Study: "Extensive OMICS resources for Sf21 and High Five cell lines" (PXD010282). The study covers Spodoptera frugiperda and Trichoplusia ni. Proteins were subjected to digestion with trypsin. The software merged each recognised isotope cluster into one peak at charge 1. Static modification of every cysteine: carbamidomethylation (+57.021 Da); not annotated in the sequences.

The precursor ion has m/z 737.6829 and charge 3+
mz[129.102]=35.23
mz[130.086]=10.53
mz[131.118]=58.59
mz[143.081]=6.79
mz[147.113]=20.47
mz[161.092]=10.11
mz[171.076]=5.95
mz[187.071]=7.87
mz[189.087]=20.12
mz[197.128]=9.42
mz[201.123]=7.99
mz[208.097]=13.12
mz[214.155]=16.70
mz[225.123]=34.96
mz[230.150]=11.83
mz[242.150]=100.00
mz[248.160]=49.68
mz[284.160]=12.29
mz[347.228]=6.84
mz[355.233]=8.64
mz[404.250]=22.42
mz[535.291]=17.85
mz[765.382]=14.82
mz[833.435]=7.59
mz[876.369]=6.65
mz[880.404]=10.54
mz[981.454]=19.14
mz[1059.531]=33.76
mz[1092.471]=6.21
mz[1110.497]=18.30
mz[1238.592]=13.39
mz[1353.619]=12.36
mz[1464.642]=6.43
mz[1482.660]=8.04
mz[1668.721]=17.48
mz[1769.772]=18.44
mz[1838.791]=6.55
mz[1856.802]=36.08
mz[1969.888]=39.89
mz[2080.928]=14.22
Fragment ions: 147.113 (y1), 248.160 (y2), 347.228 (y3), 404.250 (y4), 535.291 (y5), 765.382 (y7), 880.404 (y8), 981.454 (y9), 1110.497 (y10), 1238.592 (y11), 1353.619 (y12), 1482.660 (y13), 1668.721 (y15), 1769.772 (y16), 1856.802 (y17), 1969.888 (y18), 242.150 (b2), 355.233 (b3), 129.102 (y1-H2O), 130.086 (y1-NH3), 230.150 (y2-H2O), 1464.642 (y13-H2O), 1838.791 (y17-H2O), 2080.928 (y19-NH3), 225.123 (b2-NH3), 214.155 (a2), 161.092 (int. ST-CO), 171.076 (int. ST-H2O), 187.071 (int. GE), 189.087 (int. ST), 201.123 (int. LS)
Top hit: IQLSTGEEDKETDTEMGVTK
Estimated confidence: secure, 99%
PTMs: none
Elemental formula: C90H151N23O39S
Monoisotopic mass: 2210.0260 Da
Precursor mass error: +0.4 ppm
Cleavages seen: 16 of 19
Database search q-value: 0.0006
Observed mass: 2210.027 Da
Order not shown by the fragments: I1-Q2, G6-E7, T14-E15